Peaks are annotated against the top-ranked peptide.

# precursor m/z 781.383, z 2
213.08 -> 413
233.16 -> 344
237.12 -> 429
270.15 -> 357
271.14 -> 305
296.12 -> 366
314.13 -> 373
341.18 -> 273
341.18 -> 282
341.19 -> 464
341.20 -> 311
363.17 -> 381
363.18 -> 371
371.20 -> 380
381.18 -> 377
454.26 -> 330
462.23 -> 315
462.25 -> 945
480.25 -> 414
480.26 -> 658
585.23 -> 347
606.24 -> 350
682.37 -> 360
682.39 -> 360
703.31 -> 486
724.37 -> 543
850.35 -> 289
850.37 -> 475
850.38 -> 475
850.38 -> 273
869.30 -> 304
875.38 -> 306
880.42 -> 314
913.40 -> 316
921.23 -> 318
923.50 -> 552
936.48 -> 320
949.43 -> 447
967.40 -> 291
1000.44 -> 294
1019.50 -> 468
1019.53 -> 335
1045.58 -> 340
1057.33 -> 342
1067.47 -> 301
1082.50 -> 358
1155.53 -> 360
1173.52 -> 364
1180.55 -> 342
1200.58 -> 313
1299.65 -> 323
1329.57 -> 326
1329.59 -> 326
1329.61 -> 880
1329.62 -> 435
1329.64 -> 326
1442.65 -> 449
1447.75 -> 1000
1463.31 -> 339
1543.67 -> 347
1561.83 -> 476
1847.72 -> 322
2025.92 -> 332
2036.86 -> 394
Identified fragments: 363.18 [b4-H2O]; 381.18 [b4]; 462.25 [b5-H2O]; 480.25 [b5]; 724.37 [b7]; 1019.50 [b10-H2O]; 1082.50 [y9]; 1200.58 [b11]; 1329.61 [b12]
Call: GHVSVPFPDTYEIT 0.90
PTMs: none | Molecular formula: C72H104N16O23 | Cleavages seen: 5 of 13 | From protein: Signal peptidase complex subunit 3 (SPCS3, P61009) | Position in protein: 164-177 | Species: Homo sapiens

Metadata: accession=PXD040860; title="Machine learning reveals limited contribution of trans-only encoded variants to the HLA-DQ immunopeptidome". Derived from Homo sapiens. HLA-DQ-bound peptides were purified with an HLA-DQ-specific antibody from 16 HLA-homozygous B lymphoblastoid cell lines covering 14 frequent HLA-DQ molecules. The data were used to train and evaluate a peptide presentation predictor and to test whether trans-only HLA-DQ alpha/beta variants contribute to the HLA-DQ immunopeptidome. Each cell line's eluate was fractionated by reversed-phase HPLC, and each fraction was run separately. Recorded for this sample: run type: fraction series; strain: IHW09084; material: HLA-homozygous B lymphoblastoid cells; medium: RPMI with 15% fetal bovine serum and sodium pyruvate; extract: HLA-DQ-bound peptides (SPVL3 antibody affinity eluate); fraction: RP-HPLC fraction 22. The analysis was done without digesting the sample with a protease. Instrument used: TripleTOF 5600.